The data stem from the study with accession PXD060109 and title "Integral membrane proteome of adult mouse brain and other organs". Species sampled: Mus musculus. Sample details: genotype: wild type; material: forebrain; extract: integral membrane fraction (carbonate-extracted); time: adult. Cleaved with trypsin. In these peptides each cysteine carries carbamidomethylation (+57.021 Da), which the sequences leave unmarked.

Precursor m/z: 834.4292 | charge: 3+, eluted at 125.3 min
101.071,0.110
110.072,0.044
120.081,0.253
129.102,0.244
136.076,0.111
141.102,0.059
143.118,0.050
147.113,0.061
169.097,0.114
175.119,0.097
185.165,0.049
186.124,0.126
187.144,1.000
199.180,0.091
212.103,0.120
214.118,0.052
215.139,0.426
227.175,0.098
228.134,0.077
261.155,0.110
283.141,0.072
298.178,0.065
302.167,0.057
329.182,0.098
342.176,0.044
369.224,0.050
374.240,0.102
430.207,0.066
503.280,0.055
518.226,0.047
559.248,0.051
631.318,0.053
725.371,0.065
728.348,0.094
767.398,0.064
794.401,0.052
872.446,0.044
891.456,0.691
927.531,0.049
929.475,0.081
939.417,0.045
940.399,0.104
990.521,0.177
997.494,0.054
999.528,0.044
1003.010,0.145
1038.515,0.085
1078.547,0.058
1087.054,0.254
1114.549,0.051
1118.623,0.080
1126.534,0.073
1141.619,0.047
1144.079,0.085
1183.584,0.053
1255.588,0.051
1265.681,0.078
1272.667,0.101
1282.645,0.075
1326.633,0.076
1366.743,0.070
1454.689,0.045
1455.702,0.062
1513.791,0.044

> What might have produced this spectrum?
TLNPAFNETFTFKVPYQELGGK, probability 0.99

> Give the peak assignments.
imm Q 101.07 | imm F 120.08 | y1-H2O 129.10 | imm Y 136.08 | int(PA-CO) 141.10 | y1 147.11 | int(PA) 169.10 | y2-H2O 186.12 | a2 187.14 | int(NP) 212.10 | b2 215.14 | int(LN) 228.13 | y3 261.16 | int(NPA) 283.14 | b3 329.18 | y4 374.24 | int(NPAF) 430.21 | y5 503.28 | int(PYQE) 518.23 | int(PAFNE) 559.25 | y7 794.40 | y15++ 872.45 | y8 891.46 | y16++ 929.48 | y9 990.52 | y17++ 1003.01 | y18++ 1038.52 | y19-NH3++ 1078.55 | y19++ 1087.05 | y10 1118.62 | y20++ 1144.08 | y11 1265.68 | y12 1366.74 | y13 1513.79

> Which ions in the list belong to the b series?
b2 and b3.